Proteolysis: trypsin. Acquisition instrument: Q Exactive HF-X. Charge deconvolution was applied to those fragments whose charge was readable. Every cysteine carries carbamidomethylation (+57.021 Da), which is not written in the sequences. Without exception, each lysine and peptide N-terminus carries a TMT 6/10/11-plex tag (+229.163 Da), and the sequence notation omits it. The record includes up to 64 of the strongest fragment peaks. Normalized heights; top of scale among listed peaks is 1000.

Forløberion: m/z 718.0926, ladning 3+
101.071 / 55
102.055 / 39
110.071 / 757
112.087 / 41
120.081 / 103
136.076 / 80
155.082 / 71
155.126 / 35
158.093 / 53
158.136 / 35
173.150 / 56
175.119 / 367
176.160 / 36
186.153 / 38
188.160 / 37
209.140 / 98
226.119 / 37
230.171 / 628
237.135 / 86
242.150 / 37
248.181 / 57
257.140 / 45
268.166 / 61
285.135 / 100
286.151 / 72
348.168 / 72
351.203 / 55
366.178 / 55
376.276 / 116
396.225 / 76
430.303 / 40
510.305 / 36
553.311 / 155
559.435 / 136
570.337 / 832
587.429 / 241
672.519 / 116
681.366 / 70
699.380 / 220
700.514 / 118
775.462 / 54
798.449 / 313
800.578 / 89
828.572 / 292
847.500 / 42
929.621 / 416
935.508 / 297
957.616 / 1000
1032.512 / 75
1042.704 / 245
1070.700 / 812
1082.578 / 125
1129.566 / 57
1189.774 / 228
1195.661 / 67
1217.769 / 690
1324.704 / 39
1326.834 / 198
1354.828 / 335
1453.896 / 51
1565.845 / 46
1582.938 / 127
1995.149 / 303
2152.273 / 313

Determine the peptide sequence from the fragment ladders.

Neutral precursor mass: 2151.256 Da, from m/z 718.0926 at charge 3+.

y series, reading in from the C-terminus, initial value water plus a proton (19.018):
y1 175.119: +156.101 = R
y 570.337: +395.218 = a gap, left open
y 699.380: +129.043 = E
y 798.449: +99.069 = V
y 935.508: +137.059 = H
y 1082.578: +147.070 = F
y 1195.661: +113.083 = L/I
y 1324.704: +129.043 = E
y 1565.845: +241.141 = a gap (could be L/I + Q, in either order)
Mass difference, last y ion to MH+: 586.42 = K(+229.16) with the terminal +229.16

b ions read from the N-terminal end; the starting point is a proton (1.007):
b1 587.429: +586.422 = K(+229.16) with the terminal +229.16
b2 700.514: +113.085 = L/I
b3 828.572: +128.058 = Q
b4 957.616: +129.044 = E
b5 1070.700: +113.084 = L/I
b6 1217.769: +147.069 = F
b7 1354.828: +137.059 = H
b8 1453.896: +99.068 = V
b9 1582.938: +129.042 = E

Together the steps give KLQELFHVE[395.218 Da]R, with each open stretch written as its mass. L = Leu or Ile.

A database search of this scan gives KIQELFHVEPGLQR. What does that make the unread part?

395.218 = PGLQ (calculated 395.217)
Its calculated mass is 2151.257 Da, and the precursor gives 2151.256.

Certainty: secure, 99%
Assigned peaks: 957.616 -> b_4, 570.337 -> y_5, 1070.700 -> b_5, 110.071 -> H immonium, 1217.769 -> b_6, 230.171 -> whole tag, 929.621 -> a_4, 175.119 -> y_1, 1354.828 -> b_7, 2152.273 -> prec, 798.449 -> y_7, 935.508 -> y_8, 828.572 -> b_3, 1042.704 -> a_5, 587.429 -> b_1, 1189.774 -> a_6, 699.380 -> y_6, 1326.834 -> a_7, 553.311 -> y_5-NH3, 559.435 -> a_1, 1582.938 -> b_9, 1082.578 -> y_9, 700.514 -> b_2, 672.519 -> a_2, 120.081 -> F immonium, 285.135 -> internal FH, 209.140 -> internal HV-CO, 800.578 -> a_3, 237.135 -> internal HV, 396.225 -> internal PGLQ, 286.151 -> y_2-NH3, 348.168 -> internal HVE-H2O, 155.082 -> internal PG, 681.366 -> y_6-H2O, 1195.661 -> y_10, 268.166 -> internal PGL, 101.071 -> Q immonium, 366.178 -> internal HVE, 158.093 -> y_1-NH3, 1453.896 -> b_8, 1565.845 -> y_13, 257.140 -> internal FH-CO, 112.087 -> R-NH3 immonium, 1324.704 -> y_11, 102.055 -> E immonium, 242.150 -> internal IQ